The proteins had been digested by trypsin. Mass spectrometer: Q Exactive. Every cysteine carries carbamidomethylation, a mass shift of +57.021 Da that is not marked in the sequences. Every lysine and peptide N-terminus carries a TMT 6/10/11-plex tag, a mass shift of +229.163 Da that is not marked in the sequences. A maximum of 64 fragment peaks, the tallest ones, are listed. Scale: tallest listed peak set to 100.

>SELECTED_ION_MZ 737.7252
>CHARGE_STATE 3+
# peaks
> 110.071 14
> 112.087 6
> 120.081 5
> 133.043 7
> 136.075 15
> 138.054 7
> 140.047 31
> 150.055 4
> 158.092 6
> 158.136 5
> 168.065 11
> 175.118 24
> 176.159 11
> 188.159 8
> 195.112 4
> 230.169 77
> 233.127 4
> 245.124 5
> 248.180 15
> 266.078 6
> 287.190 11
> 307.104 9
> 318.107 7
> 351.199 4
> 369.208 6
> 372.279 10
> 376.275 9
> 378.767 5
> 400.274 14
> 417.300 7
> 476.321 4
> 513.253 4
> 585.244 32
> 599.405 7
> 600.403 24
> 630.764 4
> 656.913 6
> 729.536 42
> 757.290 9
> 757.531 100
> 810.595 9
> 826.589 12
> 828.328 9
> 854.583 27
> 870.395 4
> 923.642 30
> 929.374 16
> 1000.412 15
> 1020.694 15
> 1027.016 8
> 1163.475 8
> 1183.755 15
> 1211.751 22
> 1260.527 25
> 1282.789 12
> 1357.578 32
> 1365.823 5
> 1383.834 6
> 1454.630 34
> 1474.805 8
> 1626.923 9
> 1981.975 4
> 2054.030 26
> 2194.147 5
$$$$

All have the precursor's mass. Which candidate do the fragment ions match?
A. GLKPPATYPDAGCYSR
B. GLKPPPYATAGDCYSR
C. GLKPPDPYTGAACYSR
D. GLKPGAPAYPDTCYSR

B = GLKPPPYATAGDCYSR.

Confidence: 0.99
Peak labels: 757.53 [b3], 230.17 [tag ion], 729.54 [a3], 1454.63 [y13], 1357.58 [y12], 585.24 [y4], 854.58 [b4], 1260.53 [y11], 175.12 [y1], 1211.75 [b7], 929.37 [y8], 136.08 [Y immonium], 1000.41 [y9], 1183.76 [a7], 400.27 [b2], 826.59 [a4], 1282.79 [b8], 287.19 [b1], 372.28 [a2], 828.33 [y7], 757.29 [y6], 1626.92 [b12], 1163.48 [y10], 133.04 [C(cam) immonium], 112.09 [R-NH3 immonium], 1383.83 [b9], 158.09 [y1-NH3], 1365.82 [b9-H2O], 245.12 [y2-NH3], 195.11 [internal-PP], 476.32 [b5 2+], 630.76 [y11 2+]